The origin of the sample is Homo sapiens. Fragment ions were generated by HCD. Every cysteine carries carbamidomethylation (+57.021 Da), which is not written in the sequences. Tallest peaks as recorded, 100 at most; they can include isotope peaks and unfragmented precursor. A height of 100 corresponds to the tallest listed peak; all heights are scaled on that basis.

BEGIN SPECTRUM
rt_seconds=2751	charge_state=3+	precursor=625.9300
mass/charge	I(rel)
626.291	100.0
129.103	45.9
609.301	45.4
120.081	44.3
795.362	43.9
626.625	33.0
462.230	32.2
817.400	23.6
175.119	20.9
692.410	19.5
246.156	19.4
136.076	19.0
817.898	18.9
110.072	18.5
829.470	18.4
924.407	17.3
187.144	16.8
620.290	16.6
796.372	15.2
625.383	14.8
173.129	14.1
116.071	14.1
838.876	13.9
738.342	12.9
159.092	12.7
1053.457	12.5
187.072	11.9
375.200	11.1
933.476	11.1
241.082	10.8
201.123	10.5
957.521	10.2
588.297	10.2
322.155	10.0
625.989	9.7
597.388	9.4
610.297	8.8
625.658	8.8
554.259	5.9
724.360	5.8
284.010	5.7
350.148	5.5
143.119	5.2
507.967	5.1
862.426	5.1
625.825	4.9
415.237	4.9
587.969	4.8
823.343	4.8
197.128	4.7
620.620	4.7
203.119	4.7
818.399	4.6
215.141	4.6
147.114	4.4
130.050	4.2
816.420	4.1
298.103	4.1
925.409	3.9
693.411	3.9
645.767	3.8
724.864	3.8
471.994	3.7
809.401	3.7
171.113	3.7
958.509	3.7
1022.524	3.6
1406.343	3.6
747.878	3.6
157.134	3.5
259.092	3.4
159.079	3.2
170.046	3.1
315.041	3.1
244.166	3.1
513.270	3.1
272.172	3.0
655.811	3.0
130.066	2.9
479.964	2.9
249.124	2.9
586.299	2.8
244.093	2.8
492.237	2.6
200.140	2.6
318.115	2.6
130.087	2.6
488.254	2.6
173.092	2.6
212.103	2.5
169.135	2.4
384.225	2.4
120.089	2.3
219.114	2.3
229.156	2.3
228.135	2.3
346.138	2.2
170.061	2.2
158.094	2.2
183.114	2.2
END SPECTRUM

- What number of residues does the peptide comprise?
  A total of 16 residues.

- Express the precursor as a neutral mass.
  The neutral mass is 1874.768 Da, from (m/z − 1.00728) × 3.

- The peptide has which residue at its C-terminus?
  It is arginine (R).

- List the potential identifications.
  1. WYVGEGMEEGEFSEAR	good, 90%

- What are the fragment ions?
  - imm(F), 120.08
- imm(Y), 136.08
- y1-NH3, 158.09
- imm(W), 159.09
- y1, 175.12
- int GEG, 244.09
- y2, 246.16
- a2, 322.16
- b2, 350.15
- y3, 375.20
- y4, 462.23
- y5, 609.30
- y6, 738.34
- y7, 795.36
- y7 isotope, 796.37
- b7, 823.34
- y8, 924.41
- y8 isotope, 925.41
- y9, 1053.46

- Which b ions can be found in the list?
  b2 and b7.

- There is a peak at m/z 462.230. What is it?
  The identity of the m/z 462.230 peak is y4: the last 4 residues (SEAR), charge 1+.

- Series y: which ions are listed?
  y1, y2, y3, y4, y5, y6, y7, y8 and y9.